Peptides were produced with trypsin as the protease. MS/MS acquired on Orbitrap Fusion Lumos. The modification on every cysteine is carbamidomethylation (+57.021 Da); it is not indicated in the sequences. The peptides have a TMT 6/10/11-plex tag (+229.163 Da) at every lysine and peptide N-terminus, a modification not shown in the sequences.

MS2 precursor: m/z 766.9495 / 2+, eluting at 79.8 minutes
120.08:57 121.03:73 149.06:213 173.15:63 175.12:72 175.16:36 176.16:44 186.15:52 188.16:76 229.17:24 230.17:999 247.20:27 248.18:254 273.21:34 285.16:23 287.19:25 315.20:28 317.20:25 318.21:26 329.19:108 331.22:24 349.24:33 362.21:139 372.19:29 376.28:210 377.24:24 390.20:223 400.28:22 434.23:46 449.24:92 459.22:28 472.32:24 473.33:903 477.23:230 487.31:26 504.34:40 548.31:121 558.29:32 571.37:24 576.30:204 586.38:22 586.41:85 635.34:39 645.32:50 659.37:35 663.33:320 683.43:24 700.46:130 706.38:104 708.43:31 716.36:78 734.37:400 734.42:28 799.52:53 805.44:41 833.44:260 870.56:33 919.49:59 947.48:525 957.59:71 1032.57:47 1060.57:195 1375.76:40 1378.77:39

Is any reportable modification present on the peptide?
Modifications to report: none.

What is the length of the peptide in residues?
10 amino acid residues.

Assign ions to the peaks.
* 376.28 = y1 +K
* 473.33 = y2 +P
* 586.41 = y3 +L
* 700.46 = y4 +N
* 799.52 = y5 +V
* 870.56 = y6 +A
* 957.59 = y7 +S
* 390.20 = b1 +C
* 477.23 = b2 +S
* 576.30 = b3 +V
* 663.33 = b4 +S
* 734.37 = b5 +A
* 833.44 = b6 +V
* 947.48 = b7 +N
* 1060.57 = b8 +L
* 683.43 = y4-NH3
* 459.22 = b2-H2O
* 558.29 = b3-H2O
* 645.32 = b4-H2O
* 716.36 = b5-H2O
* 362.21 = a1
* 449.24 = a2
* 548.31 = a3
* 635.34 = a4
* 706.38 = a5
* 805.44 = a6
* 919.49 = a7
* 1032.57 = a8
* 285.16 = AVN internal
* 372.19 = SAVN internal
* 230.17 = whole tag

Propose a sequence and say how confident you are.
CSVSAVNLPK, probability 0.99

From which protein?
MAP7 domain-containing protein 1 (Map7d1, A2AJI0), residues 253 to 262.

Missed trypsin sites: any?
It has none.